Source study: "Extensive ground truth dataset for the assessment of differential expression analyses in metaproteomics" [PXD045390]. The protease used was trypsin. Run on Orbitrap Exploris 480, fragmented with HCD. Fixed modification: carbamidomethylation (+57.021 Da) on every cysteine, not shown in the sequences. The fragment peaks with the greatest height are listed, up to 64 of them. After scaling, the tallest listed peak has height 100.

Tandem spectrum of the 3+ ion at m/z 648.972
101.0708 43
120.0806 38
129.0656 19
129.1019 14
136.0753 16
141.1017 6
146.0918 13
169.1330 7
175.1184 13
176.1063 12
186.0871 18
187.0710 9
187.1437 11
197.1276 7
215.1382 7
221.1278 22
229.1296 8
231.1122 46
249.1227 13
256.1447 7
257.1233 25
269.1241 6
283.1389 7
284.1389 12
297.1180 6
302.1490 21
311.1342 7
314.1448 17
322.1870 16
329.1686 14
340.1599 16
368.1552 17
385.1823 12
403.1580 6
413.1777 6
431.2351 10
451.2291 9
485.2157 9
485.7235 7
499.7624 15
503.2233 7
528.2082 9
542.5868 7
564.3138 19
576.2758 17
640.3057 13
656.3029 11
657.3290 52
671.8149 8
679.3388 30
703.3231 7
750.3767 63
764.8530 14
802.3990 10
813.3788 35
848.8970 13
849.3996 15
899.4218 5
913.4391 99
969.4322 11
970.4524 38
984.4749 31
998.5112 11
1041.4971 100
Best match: FTAPWEDKPTDPEAANR
Certainty: secure
Elemental formula: C86H125N23O29
Explained intensity: 36%
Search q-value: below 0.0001
Measured neutral mass: 1943.894 Da
Residues whose order the peaks leave open: E6-K8, P9-D11, P12-E13, A14-N16
Annotated peaks: 120.0806 (Imm-F), 175.1184 (y1+), 221.1278 (a2+), 231.1122 (b2-H2O+), 249.1227 (b2+), 257.1233 (internal AAN), 302.1490 (b3-H2O+), 329.1686 (y6++), 413.1777 (internal PWE), 431.2351 (y4+), 528.2082 (internal PWED), 542.5868 (y14+++), 640.3057 (y6-NH3+), 656.3029 (internal PWEDK), 657.3290 (y6+), 671.8149 (y12++), 764.8530 (y13++), 813.3788 (y14++), 848.8970 (y15++), 849.3996 (y15++ 13C), 899.4218 (y16++), 970.4524 (y9+)